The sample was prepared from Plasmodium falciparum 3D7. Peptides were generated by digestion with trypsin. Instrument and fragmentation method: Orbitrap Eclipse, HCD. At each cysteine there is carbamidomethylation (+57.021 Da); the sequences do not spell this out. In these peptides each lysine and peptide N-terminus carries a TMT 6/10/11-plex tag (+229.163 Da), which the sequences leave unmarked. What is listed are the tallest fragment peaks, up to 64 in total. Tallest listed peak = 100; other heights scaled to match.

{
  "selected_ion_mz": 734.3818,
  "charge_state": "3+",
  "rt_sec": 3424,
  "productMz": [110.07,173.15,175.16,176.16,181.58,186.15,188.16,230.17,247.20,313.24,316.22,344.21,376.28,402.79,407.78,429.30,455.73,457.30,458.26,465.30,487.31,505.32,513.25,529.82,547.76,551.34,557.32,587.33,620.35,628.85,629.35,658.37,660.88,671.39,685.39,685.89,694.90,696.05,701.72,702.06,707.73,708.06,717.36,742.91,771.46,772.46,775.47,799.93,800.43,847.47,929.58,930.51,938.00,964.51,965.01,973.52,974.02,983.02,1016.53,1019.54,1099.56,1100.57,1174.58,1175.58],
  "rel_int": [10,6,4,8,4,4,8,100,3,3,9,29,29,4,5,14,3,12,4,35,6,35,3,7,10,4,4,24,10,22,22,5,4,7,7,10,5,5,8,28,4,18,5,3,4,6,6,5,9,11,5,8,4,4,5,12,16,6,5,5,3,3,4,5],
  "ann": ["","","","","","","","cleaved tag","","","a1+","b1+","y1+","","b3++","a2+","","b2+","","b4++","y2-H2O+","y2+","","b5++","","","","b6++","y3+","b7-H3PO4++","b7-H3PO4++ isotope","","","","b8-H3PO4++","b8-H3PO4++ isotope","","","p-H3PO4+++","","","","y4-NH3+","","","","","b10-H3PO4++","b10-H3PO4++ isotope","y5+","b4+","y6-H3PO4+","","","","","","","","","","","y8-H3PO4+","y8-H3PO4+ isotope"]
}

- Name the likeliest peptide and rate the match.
  NIKDEDT[+79.9663]INDEK
Certainty: 0.99